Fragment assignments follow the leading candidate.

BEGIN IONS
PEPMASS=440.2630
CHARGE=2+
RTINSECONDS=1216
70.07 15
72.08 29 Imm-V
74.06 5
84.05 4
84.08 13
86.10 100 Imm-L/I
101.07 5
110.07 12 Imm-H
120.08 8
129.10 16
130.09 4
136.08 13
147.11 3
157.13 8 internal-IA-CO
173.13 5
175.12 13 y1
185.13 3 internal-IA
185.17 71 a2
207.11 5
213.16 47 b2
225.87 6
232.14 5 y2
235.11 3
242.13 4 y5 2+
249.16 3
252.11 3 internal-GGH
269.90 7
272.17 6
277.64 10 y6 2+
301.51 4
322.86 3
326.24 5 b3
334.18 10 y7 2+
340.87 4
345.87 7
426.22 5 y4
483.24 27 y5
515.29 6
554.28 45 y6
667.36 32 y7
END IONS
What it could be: {"IVIAGGHGR": "99%"}
PTMs: none; Elemental formula: C38H66N14O10; Calculated mass: 878.5086 Da; Matched intensity: 74%; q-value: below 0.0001; Measured neutral mass: 878.511 Da; Order not shown by the fragments: I1-V2, G6-H7

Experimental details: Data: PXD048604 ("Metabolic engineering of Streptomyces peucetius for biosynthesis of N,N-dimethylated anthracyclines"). Organism of origin: Streptomyces peucetius subsp. caesius. Digestion was done with trypsin. These are HCD spectra acquired on Q Exactive HF.